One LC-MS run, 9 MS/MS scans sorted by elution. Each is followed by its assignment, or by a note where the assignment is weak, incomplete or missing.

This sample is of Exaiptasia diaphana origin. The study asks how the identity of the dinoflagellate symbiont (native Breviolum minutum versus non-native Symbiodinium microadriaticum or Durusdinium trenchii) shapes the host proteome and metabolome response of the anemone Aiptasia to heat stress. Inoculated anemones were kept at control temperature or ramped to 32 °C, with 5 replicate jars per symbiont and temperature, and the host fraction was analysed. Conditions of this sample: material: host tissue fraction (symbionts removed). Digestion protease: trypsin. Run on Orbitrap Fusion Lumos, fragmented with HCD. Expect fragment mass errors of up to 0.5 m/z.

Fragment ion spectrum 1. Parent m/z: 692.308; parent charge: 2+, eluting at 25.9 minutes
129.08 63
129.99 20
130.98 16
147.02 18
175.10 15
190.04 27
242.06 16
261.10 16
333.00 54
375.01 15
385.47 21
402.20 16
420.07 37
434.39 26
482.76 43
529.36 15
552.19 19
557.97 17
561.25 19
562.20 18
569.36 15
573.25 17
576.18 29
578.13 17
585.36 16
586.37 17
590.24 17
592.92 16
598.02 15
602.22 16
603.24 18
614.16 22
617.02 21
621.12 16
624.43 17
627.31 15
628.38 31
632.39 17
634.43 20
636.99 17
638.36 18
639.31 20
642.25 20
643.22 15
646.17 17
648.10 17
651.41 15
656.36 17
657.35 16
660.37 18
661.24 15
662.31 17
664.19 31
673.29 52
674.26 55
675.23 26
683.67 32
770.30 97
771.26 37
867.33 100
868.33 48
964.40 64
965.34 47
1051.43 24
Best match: [+57.0215]-C[+57.0215]DSPPPPPAC[+57.0215]TK, 45% / C[+57.0215]D[+57.0215]SPPPPPAC[+57.0215]TK, 30%
Assigned peaks for the leading candidate: 147.02 is y1 +K; 576.18 is y5; 673.29 is y6 +P; 770.30 is y7 +P; 867.33 is y8 +P; 434.39 is y8^2; 964.40 is y9 +P; 482.76 is y9^2; 1051.43 is y10 +S; 333.00 is b2 +[+57.0215]-C[+57.0215]D; 420.07 is b3 +S; 614.16 is b5 +PP; 129.08 is y1-18; 190.04 is a1; 683.67 is precursor-18^2; 771.26 is y7 M+1; 868.33 is y8 M+1; 965.34 is y9 M+1

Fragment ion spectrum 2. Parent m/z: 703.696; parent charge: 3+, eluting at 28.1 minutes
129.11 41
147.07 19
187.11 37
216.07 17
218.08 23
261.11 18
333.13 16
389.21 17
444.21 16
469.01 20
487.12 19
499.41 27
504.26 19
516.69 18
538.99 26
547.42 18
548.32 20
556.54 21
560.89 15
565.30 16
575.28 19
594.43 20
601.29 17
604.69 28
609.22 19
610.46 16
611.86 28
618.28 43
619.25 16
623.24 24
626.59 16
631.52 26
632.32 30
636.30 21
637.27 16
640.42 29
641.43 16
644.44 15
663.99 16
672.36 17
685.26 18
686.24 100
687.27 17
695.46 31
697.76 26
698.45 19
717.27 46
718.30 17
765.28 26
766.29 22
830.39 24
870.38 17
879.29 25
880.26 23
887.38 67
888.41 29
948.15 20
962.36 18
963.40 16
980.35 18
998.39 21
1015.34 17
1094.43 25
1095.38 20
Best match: TINH[+57.0215]LENTNQGLVNDKNK, 65%
Assigned peaks: 147.07 is y1 +K; 261.11 is y2 +N; 389.21 is y3 +K; 504.26 is y4 +D; 618.28 is y5 +N; 717.27 is y6 +V; 830.39 is y7 +L; 887.38 is y8 +G; 444.21 is y8^2; 565.30 is y10^2 +NQ; 948.15 is y16^2; 636.30 is b5; 765.28 is b6 +E; 879.29 is b7 +N; 980.35 is b8 +T; 1094.43 is b9 +N; 611.86 is b10^2 +Q; 640.42 is b11^2 +G; 129.11 is y1-18; 487.12 is y4-17; 870.38 is y8-17; 962.36 is b8-18; 187.11 is a2; 697.76 is precursor-18^3; 718.30 is y6 M+1; 888.41 is y8 M+1; 1095.38 is b9 M+1

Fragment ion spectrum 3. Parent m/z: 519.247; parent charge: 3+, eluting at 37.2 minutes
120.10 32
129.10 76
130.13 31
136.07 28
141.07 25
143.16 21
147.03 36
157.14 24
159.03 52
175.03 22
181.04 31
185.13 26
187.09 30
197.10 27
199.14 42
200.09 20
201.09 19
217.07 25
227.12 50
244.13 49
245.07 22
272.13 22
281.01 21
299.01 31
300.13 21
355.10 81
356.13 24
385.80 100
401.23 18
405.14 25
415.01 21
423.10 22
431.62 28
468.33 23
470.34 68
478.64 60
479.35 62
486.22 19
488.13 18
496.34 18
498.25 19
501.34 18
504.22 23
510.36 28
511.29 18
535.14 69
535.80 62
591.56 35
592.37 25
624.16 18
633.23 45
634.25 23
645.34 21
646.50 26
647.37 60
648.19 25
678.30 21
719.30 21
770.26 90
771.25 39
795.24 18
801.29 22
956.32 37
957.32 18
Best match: EDQILWHENNEK selected as M+1, 99%
Backbone bonds with an ion: 7 of 11 | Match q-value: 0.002
Assigned peaks: 147.03 is y1 +K; 504.22 is y4 +NNE; 633.23 is y5 +E; 770.26 is y6 +H; 385.80 is y6^2; 956.32 is y7 +W; 478.64 is y7^2; 535.14 is y8^2 +L; 591.56 is y9^2 +I; 486.22 is b4; 129.10 is y1-18; 355.10 is b3-18; 217.07 is a2; 159.03 is imm. W; 356.13 is b3-18 M+1; 634.25 is y5 M+1; 771.25 is y6 M+1; 957.32 is y7 M+1

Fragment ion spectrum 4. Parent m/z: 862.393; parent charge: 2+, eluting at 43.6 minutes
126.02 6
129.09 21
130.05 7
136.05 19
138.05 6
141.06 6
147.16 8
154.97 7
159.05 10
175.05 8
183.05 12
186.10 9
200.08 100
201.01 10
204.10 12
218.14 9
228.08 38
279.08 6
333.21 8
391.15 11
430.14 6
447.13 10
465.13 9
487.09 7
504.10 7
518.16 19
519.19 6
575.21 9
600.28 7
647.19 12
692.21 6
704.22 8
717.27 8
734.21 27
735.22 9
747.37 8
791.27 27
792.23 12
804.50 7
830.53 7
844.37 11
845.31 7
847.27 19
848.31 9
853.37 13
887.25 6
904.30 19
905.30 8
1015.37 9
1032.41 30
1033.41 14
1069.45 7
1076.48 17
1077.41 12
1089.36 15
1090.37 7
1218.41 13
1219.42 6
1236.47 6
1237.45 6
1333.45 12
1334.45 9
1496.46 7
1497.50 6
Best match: NIYDE[+57.0215]GQISEANDAK, 35% / NIYDEGQISE[+57.0215]ANDAK, 30%
Assigned peaks for the leading candidate: 147.16 is y1 +K; 218.14 is y2 +A; 333.21 is y3 +D; 447.13 is y4 +N; 518.16 is y5 +A; 647.19 is y6 +E; 734.21 is y7 +S; 847.27 is y8 +I; 1032.41 is y10 +GQ; 1218.41 is y11 +E[+57.0215]; 1333.45 is y12 +D; 1496.46 is y13 +Y; 228.08 is b2 +NI; 391.15 is b3 +Y; 692.21 is b5 +DE[+57.0215]; 1077.41 is b9; 129.09 is y1-18; 430.14 is y4-17; 717.27 is y7-17; 1015.37 is y10-17; 200.08 is a2; 853.37 is precursor-18^2; 136.05 is imm. Y; 519.19 is y5 M+1; 735.22 is y7 M+1; 848.31 is y8 M+1; 1033.41 is y10 M+1; 1219.42 is y11 M+1; 1334.45 is y12 M+1; 1497.50 is y13 M+1

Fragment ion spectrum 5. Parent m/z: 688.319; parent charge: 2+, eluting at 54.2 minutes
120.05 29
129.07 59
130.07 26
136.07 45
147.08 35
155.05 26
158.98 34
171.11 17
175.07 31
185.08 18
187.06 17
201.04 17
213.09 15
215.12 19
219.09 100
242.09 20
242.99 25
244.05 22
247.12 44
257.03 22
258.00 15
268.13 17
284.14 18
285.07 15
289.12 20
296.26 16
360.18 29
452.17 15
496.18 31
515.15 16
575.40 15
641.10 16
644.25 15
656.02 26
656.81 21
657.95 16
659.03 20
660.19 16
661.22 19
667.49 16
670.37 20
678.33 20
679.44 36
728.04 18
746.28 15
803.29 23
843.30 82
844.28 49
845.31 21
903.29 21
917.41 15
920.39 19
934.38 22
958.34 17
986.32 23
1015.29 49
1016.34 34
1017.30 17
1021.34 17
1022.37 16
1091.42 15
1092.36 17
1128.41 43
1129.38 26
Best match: M[+15.9949]VIGDPSYFSDK selected as M+1, 99%
Backbone bonds with an ion: 7 of 11 | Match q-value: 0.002
Assigned peaks: 147.08 is y1 +K; 496.18 is y4 +FSD; 746.28 is y6 +SY; 843.30 is y7 +P; 958.34 is y8 +D; 1015.29 is y9 +G; 1128.41 is y10 +I; 247.12 is b2 +M[+15.9949]V; 360.18 is b3 +I; 129.07 is y1-18; 219.09 is a2; 120.05 is imm. F; 136.07 is imm. Y; 844.28 is y7 M+1; 1016.34 is y9 M+1; 1129.38 is y10 M+1

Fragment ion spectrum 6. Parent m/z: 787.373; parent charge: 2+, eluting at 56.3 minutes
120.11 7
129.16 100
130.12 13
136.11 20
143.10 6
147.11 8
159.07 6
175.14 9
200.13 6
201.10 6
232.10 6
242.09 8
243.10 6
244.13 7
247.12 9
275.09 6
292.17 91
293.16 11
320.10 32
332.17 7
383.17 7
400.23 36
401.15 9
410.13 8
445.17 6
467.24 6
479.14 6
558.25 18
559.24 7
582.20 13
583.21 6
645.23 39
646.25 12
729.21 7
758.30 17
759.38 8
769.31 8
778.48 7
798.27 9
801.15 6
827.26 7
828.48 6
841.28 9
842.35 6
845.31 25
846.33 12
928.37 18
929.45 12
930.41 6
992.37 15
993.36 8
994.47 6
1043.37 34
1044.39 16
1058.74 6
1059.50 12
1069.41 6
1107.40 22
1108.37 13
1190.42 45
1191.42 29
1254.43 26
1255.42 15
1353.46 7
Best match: [+57.0215]-VYFDM[+15.9949]SLSGTPAGR, 70%
Assigned peaks: 175.14 is y1 +R; 232.10 is y2 +G; 400.23 is y4 +PA; 558.25 is y6 +GT; 645.23 is y7 +S; 758.30 is y8 +L; 845.31 is y9 +S; 992.37 is y10 +M[+15.9949]; 1107.40 is y11 +D; 1254.43 is y12 +F; 320.10 is b2 +[+57.0215]-VY; 467.24 is b3 +F; 582.20 is b4 +D; 729.21 is b5 +M[+15.9949]; 383.17 is y4-17; 827.26 is y9-18; 798.27 is b6-18; 129.16 is a1; 292.17 is a2; 778.48 is precursor-18^2; 120.11 is imm. F; 136.11 is imm. Y; 401.15 is y4 M+1; 559.24 is y6 M+1; 583.21 is b4 M+1; 646.25 is y7 M+1; 759.38 is y8 M+1; 846.33 is y9 M+1; 993.36 is y10 M+1; 1108.37 is y11 M+1; 1255.42 is y12 M+1

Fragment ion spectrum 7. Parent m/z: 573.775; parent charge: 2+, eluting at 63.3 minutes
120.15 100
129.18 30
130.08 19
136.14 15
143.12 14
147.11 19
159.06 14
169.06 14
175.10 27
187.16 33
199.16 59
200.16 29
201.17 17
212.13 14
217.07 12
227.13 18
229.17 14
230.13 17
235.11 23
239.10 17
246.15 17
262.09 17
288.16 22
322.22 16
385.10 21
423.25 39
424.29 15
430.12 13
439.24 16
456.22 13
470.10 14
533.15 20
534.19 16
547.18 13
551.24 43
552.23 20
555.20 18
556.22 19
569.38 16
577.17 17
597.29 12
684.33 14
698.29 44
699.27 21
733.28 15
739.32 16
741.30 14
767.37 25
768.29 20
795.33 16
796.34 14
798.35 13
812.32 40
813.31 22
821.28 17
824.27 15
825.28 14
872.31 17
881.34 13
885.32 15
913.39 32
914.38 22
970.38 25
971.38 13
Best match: EGFNFQTFR selected as M+1, 99%
Backbone bonds with an ion: 7 of 8 | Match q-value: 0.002
Assigned peaks: 175.10 is y1 +R; 322.22 is y2 +F; 423.25 is y3 +T; 551.24 is y4 +Q; 698.29 is y5 +F; 812.32 is y6 +N; 187.16 is b2 +EG; 824.27 is b7; 795.33 is y6-17; 169.06 is b2-18; 430.12 is b4-18; 577.17 is b5-18; 159.06 is a2; 120.15 is imm. F; 424.29 is y3 M+1; 552.23 is y4 M+1; 699.27 is y5 M+1; 813.31 is y6 M+1

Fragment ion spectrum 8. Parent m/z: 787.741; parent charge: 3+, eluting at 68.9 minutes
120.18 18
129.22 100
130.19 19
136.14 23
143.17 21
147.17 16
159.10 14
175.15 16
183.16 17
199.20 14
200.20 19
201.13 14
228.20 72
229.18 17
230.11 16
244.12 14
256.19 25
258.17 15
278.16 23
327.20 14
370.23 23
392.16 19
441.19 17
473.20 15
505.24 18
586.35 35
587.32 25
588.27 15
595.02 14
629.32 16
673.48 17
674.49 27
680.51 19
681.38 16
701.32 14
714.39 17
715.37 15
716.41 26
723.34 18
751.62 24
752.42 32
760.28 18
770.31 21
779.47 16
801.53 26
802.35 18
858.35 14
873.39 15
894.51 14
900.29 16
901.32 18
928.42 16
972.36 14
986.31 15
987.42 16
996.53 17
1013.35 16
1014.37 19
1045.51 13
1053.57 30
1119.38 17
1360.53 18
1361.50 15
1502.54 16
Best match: [+57.0215]-VVNYNLVAAGDTDEEKLLNAR, 70%
Assigned peaks: 175.15 is y1 +R; 473.20 is y4 +LNA; 586.35 is y5 +L; 714.39 is y6 +K; 972.36 is y8 +EE; 595.02 is y10^2 +TD; 1360.53 is y12 +GD; 716.41 is y13^2 +A; 801.53 is y15^2 +VA; 858.35 is y16^2 +L; 996.53 is y18^2 +YN; 1053.57 is y19^2 +N; 256.19 is b2 +[+57.0215]-VV; 370.23 is b3 +N; 129.22 is a1; 228.20 is a2; 505.24 is a4; 760.28 is b6 or b14^2; 136.14 is imm. Y; 1361.50 is y12 M+1

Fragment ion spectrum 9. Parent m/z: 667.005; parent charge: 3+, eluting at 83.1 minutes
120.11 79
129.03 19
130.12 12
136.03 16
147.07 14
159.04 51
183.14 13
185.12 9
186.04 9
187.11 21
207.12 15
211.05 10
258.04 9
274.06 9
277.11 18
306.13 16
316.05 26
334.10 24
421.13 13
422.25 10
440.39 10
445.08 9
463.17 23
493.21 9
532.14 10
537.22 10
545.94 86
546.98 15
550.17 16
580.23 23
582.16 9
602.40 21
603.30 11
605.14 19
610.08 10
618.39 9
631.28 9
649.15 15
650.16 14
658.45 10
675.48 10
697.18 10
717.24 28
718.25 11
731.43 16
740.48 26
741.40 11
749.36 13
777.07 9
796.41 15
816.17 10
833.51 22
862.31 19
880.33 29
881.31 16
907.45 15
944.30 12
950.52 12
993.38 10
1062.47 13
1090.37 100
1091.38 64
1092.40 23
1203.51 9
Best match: VSFEE[+57.0215]FLPIYHSAFQK, 40% / VSFE[+57.0215]EFLPIYHSAFQK, 35%
Assigned peaks for the leading candidate: 147.07 is y1 +K; 493.21 is y4 +AFQ; 580.23 is y5 +S; 717.24 is y6 +H; 880.33 is y7 +Y; 993.38 is y8 +I; 1090.37 is y9 +P; 545.94 is y9^2; 1203.51 is y10 +L; 602.40 is y10^2; 833.51 is y13^2 +EE[+57.0215]F; 950.52 is y15^2 +SF; 187.11 is b2 +VS; 334.10 is b3 +F; 463.17 is b4 +E; 649.15 is b5 +E[+57.0215]; 796.41 is b6 +F; 129.03 is y1-18; 258.04 is y2-17; 862.31 is y7-18; 159.04 is a2; 306.13 is a3; 120.11 is imm. F; 136.03 is imm. Y; 718.25 is y6 M+1; 881.31 is y7 M+1; 1091.38 is y9 M+1